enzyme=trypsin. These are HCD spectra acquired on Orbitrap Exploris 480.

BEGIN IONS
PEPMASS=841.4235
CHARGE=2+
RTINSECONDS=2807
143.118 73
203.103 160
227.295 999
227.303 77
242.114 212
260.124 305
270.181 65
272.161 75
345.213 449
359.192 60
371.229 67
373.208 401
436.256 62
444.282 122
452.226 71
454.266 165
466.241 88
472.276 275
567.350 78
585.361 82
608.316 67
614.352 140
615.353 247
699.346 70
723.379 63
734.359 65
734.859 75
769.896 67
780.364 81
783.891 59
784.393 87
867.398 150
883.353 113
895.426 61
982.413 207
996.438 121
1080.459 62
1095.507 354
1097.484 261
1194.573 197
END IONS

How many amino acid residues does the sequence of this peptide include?
A total of 17 residues.

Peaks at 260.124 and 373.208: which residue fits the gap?
They sit 113.084 apart, and that matches leucine or isoleucine (L/I) (residue mass 113.084).

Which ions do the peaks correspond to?
y4 = 466.241, y7 +GVT = 723.379, y9 +GD = 895.426, y11 +DS = 1097.484, b2 +TT = 203.103, b3 +G = 260.124, b4 +I = 373.208, b5 +V = 472.276, b6 +L = 585.361, b15(2+) = 734.359, b16(2+) +V = 783.891, y11-17 = 1080.459, b3-18 = 242.114, b5-18 = 454.266, b6-18 = 567.350, a4 = 345.213, a5 = 444.282, int GIV = 270.181, int TGI = 272.161, int TGIV = 371.229, int VTHN = 452.226, b15(2+) 13C = 734.859, b16(2+) 13C = 784.393

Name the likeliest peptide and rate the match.
1. TTGIVLDSGDGVTHNVP, 99%